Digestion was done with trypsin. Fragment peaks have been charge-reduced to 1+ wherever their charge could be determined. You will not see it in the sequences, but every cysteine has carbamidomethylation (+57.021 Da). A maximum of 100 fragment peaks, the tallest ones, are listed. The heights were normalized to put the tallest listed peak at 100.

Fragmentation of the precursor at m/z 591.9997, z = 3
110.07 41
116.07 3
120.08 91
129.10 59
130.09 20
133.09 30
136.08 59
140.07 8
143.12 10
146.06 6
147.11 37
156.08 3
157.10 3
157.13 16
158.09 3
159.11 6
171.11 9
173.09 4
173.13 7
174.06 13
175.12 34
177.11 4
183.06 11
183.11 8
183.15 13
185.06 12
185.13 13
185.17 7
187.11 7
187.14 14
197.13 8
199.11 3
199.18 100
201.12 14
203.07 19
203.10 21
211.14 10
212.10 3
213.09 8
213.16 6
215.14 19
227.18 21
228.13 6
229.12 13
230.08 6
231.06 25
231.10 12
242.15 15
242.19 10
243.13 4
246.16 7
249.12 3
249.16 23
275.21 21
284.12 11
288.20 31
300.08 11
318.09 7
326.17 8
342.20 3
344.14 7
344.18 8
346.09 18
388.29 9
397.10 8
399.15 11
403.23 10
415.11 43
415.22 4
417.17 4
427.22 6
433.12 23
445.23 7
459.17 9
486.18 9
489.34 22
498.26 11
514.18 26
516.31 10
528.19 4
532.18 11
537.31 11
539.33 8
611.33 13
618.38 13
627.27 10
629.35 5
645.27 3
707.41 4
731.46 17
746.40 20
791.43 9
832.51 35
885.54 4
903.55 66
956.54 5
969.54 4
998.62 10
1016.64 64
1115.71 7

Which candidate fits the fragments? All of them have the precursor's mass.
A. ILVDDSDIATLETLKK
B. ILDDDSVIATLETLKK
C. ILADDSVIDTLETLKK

Select B (ILDDDSVIATLETLKK). Tally of matched b and y ions: 10 for A, 12 for B and 8 for C.

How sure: 99%
Matched peaks:
* 129.10 = y1-H2O
* 130.09 = y1-NH3
* 147.11 = y1
* 199.18 = a2
* 227.18 = b2
* 275.21 = y2
* 300.08 = int(DDS-H2O)
* 318.09 = int(DDS)
* 326.17 = int(TLE-H2O)
* 342.20 = b3
* 344.14 = int(LDD)
* 344.18 = int(TLE)
* 346.09 = int(DDD)
* 388.29 = y3
* 415.22 = int(DSVI)
* 433.12 = int(DDDS)
* 445.23 = int(TLET)
* 459.17 = int(LDDD)
* 489.34 = y4
* 618.38 = y5
* 731.46 = y6
* 832.51 = y7
* 885.54 = y8-H2O
* 903.55 = y8
* 998.62 = y9-H2O
* 1016.64 = y9
* 1115.71 = y10